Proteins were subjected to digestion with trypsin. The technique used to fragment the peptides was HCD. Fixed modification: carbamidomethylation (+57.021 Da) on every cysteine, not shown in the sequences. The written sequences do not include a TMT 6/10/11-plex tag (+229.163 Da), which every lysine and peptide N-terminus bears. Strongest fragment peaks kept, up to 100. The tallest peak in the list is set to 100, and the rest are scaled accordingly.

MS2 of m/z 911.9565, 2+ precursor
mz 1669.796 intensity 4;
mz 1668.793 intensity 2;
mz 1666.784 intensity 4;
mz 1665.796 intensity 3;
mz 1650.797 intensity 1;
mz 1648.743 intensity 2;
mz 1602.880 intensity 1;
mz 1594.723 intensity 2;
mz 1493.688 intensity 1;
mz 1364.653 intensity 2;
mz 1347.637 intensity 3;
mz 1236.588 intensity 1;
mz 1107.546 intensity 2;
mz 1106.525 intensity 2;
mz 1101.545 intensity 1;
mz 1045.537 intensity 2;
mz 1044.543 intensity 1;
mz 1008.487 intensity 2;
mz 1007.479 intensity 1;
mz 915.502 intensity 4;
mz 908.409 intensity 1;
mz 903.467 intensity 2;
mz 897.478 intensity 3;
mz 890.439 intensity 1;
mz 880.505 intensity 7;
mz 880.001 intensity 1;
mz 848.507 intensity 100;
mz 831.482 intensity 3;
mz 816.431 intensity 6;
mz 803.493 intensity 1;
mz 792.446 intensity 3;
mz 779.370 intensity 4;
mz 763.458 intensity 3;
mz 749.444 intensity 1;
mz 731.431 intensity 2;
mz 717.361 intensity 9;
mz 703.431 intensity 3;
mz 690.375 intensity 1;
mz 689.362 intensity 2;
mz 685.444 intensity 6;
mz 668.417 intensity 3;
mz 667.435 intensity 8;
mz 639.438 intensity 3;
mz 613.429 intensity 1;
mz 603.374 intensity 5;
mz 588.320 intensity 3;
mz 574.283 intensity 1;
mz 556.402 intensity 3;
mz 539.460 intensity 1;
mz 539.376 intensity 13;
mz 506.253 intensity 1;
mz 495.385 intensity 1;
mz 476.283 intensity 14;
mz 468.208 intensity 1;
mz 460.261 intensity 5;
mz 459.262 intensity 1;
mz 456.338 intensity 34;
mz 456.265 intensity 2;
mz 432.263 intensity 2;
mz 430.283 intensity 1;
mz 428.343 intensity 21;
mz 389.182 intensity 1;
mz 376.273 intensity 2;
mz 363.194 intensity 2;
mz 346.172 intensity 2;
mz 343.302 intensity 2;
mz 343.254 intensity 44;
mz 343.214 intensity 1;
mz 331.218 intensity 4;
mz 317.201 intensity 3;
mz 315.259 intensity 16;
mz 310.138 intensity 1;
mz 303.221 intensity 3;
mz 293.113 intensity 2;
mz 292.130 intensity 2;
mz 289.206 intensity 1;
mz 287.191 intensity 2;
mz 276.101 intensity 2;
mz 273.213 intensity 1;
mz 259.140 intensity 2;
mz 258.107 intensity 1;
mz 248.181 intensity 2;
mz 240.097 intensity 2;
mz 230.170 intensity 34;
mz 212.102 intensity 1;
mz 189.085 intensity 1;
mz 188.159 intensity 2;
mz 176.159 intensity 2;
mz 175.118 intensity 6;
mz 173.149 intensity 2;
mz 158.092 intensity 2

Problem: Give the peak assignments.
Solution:
ion	m/z
y1	175.12
y3	363.19
y4	476.28
y7	779.37
y8	908.41
y9	1007.48
b1	331.22
b2	460.26
b3	588.32
b4	717.36
b5	816.43
b6	915.50
b7	1044.54
b10	1347.64
y1-NH3	158.09
y2-NH3	259.14
y3-NH3	346.17
y4-NH3	459.26
y5-NH3	574.28
b6-H2O	897.48
a1	303.22
a2	432.26
a4	689.36
whole tag	230.17

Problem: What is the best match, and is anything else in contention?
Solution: TEQEVVEGMDISTR
Conf.: 99%

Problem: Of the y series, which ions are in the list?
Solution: y1, y3, y4, y7, y8 and y9.

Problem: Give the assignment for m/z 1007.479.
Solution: m/z 1007.479 is assigned as y9, that is, the last 9 residues (VEGMDISTR), charge 1+.

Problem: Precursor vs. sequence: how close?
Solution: Since the calculated m/z is 911.9563, the error works out to +0.2 ppm.

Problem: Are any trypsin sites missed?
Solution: Count: 0.